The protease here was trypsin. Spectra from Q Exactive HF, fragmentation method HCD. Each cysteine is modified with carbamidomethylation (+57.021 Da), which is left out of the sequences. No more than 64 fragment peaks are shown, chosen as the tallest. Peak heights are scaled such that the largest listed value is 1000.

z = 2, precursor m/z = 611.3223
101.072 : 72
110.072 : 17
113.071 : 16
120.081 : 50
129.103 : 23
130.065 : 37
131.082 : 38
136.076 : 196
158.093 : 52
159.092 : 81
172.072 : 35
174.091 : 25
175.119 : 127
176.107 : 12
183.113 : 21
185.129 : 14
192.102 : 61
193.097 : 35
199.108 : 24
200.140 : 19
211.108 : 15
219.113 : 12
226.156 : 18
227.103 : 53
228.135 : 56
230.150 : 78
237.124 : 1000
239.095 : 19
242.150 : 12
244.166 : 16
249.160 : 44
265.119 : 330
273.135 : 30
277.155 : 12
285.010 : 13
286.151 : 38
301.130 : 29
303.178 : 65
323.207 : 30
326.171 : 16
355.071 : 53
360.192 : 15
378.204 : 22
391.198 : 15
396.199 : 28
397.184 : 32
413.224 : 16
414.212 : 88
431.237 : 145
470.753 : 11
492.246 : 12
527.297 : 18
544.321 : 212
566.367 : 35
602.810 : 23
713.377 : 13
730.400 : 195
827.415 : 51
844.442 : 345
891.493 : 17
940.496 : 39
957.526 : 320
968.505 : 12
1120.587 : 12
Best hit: TYLNWLQQR (confident)
Bond coverage: 8 of 8
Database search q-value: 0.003
Assigned peaks:
101.072 : 72 <immonium Q>
110.072 : 17 <?>
113.071 : 16 <?>
120.081 : 50 <?>
129.103 : 23 <?>
130.065 : 37 <?>
131.082 : 38 <?>
136.076 : 196 <immonium Y>
158.093 : 52 <y1-NH3>
159.092 : 81 <immonium W>
172.072 : 35 <?>
174.091 : 25 <?>
175.119 : 127 <y1>
176.107 : 12 <?>
183.113 : 21 <?>
185.129 : 14 <?>
192.102 : 61 <?>
193.097 : 35 <?>
199.108 : 24 <?>
200.140 : 19 <internal LN-CO>
211.108 : 15 <?>
219.113 : 12 <?>
226.156 : 18 <?>
227.103 : 53 <?>
228.135 : 56 <internal LN>
230.150 : 78 <?>
237.124 : 1000 <a2>
239.095 : 19 <?>
242.150 : 12 <internal LQ>
244.166 : 16 <?>
249.160 : 44 <internal YL-CO>
265.119 : 330 <b2>
273.135 : 30 <internal NW-CO>
277.155 : 12 <internal YL>
285.010 : 13 <?>
286.151 : 38 <y2-NH3>
301.130 : 29 <internal NW>
303.178 : 65 <y2>
323.207 : 30 <?>
326.171 : 16 <?>
355.071 : 53 <?>
360.192 : 15 <b3-H2O>
378.204 : 22 <b3>
391.198 : 15 <internal YLN>
396.199 : 28 <?>
397.184 : 32 <?>
413.224 : 16 <y3-H2O>
414.212 : 88 <y3-NH3>
431.237 : 145 <y3>
470.753 : 11 <y7-NH3^2>
492.246 : 12 <b4>
527.297 : 18 <y4-NH3>
544.321 : 212 <y4>
566.367 : 35 <?>
602.810 : 23 <p-NH3^2>
713.377 : 13 <y5-NH3>
730.400 : 195 <y5>
827.415 : 51 <y6-NH3>
844.442 : 345 <y6>
891.493 : 17 <?>
940.496 : 39 <y7-NH3>
957.526 : 320 <y7>
968.505 : 12 <?>
1120.587 : 12 <y8>